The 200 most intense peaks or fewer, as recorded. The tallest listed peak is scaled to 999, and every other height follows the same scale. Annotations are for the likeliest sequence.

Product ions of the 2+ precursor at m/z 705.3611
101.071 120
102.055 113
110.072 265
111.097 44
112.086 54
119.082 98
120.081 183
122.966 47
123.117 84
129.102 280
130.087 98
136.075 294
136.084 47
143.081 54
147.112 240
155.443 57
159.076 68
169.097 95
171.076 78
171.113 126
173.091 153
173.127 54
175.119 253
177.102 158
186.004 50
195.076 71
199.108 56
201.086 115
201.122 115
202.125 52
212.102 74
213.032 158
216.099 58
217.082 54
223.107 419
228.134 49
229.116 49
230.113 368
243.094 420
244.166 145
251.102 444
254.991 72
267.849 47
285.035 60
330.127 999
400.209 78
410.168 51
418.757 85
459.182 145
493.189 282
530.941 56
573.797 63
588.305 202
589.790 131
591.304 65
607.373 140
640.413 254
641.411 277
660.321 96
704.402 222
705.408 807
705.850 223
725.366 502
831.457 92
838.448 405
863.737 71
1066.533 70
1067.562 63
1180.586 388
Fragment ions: 175.119 y_1 +R, 588.305 y_5, 725.366 y_6 +H, 838.448 y_7 +I, 1180.586 y_10 +NDI, 230.113 b_2 +TQ, 459.182 b_4 +ND, 212.102 b_2-H2O, 101.071 Imm-Q, 102.055 Imm-E, 110.072 Imm-H, 112.086 Imm-R-NH3
Top candidate: TQNDIIHAENVR, confident, 99%
Chemical formula: C58H96N20O21
Precursor mass error: +1.2 ppm
Explained intensity: 25%
Cleavages seen: 6 of 11
From protein: Moesin a (msna, Q66I42)
Residues: 541-552
Species: Danio rerio
Observed mass: 1408.708 Da
Order taken from the database: T1-Q2, N3-D4, A8-V11

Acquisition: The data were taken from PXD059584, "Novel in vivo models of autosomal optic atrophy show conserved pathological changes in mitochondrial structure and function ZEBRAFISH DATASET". Derived from Danio rerio. The sample: material: larval heads. Protease for the digest: trypsin. The instrument in this experiment was Q Exactive. Charge deconvolution was applied to those fragments whose charge was readable.